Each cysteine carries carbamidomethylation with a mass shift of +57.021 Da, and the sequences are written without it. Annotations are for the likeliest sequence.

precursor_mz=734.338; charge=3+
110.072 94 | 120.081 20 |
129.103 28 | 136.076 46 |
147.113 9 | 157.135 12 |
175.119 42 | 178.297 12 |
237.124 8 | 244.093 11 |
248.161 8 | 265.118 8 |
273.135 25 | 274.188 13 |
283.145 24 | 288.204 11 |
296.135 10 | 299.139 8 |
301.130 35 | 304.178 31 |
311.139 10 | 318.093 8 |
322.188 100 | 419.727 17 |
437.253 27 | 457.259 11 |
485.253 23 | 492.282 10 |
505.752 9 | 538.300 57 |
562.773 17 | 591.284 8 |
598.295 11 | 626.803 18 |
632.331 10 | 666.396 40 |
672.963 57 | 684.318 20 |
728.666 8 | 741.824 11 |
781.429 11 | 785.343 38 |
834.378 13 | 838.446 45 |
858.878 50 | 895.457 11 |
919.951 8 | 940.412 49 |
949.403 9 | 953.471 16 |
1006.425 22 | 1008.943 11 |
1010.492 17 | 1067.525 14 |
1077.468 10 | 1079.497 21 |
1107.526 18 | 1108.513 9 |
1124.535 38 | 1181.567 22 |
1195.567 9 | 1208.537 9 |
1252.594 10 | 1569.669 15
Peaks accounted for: no assignments
Peptide matches: unidentified

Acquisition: enzyme=trypsin. Run on Orbitrap Fusion Lumos, fragmented with HCD.